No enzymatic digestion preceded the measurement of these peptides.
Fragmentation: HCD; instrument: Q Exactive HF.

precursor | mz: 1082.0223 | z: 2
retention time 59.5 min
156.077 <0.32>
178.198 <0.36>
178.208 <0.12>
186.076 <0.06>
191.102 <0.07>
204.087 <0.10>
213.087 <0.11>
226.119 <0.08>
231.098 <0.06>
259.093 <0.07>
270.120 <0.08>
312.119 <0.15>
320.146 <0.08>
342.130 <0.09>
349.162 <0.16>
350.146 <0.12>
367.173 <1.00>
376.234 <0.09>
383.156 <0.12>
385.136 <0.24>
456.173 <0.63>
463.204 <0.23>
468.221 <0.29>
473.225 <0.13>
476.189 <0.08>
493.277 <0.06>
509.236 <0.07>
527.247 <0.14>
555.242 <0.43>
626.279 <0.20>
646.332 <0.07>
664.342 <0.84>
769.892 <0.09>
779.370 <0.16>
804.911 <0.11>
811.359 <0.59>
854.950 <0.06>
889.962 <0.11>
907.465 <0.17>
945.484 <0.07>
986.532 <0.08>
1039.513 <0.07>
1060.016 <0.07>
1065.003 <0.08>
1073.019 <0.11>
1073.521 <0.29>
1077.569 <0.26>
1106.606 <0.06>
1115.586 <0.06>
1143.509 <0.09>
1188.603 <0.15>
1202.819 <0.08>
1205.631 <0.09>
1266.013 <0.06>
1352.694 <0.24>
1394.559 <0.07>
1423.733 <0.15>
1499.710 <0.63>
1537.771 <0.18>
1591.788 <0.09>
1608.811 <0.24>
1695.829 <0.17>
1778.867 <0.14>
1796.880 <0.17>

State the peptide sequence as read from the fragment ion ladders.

The precursor appears at m/z 1082.0223 with charge 2+; its neutral mass is 2162.030 Da.

y series, read from the C-terminus, beginning at water plus a proton (19.018):
y1 156.077: +137.059 = H
y2 270.120: +114.043 = N
y3 367.173: +97.053 = P
y4 468.221: +101.048 = T
y6 664.342: +196.121 = a gap that could be P + V
y7 779.370: +115.028 = D
y8 907.465: +128.095 = K
y10 1077.569: +170.104 = a gap that could be A + V, or G + L/I
y11 1205.631: +128.062 = Q
y12 1352.694: +147.063 = F
y13 1423.733: +71.039 = A
y14 1537.771: +114.038 = N
y15 1608.811: +71.040 = A
MH+ exceeds the last y ion by 554.23, corresponding to a gap, not read here

b series read N-terminus first; origin at a proton (1.007):
b2 213.087: +212.080 = a gap that could be D + P
b4 385.136: +172.049 = a gap that could be D + G
b5 456.173: +71.037 = A
b6 555.242: +99.069 = V
b7 626.279: +71.037 = A
b9 811.359: +185.080 = a gap that could be A + N, or G + Q
b 1143.509: +332.150 = a gap, not read here
b 1499.710: +356.201 = a gap, not read here
b 1695.829: +196.119 = a gap that could be P + V
b 1796.880: +101.051 = T
Taking water and the last b ion from MH+ leaves 348.15 = a gap, not read here

Joining the ladders at b 1143.509 and y 1077.569: 57.03 = G
Joining the ladders at b 1143.509 and y 907.465: 113.07 = L/I

Reading, N- to C-terminus: (212.080 Da)(172.049 Da)AVANAFQGLKD(196.119 Da)TPNH (unresolved stretches are given as masses). Each L may be isoleucine.

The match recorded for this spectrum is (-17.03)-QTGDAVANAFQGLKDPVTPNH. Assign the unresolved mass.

The gap of 212.080 is (-17.03)-QT, calculated 212.080.
The gap of 172.049 is GD, calculated 172.048.
The gap of 196.119 is PV, calculated 196.121.
Whole peptide: calculated 2162.039 Da, measured 2162.030.

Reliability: near certain
Peaks accounted for: 156.077 y1 | 213.087 b2 | 270.120 y2 | 349.162 y3-18 | 350.146 y3-17 | 367.173 y3 | 385.136 b4 | 456.173 b5 | 468.221 y4 | 527.247 a6 | 555.242 b6 | 626.279 b7 | 646.332 y6-18 | 664.342 y6 | 779.370 y7 | 804.911 y15^2+ | 811.359 b9 | 889.962 y17^2+ | 907.465 y8 | 1073.019 prec-18^2+ | 1073.521 prec-17^2+ | 1077.569 y10 | 1143.509 b12 | 1188.603 y11-17 | 1205.631 y11 | 1352.694 y12 | 1423.733 y13 | 1499.710 b15 | 1537.771 y14 | 1591.788 y15-17 | 1608.811 y15 | 1695.829 b17 | 1778.867 b18-18 | 1796.880 b18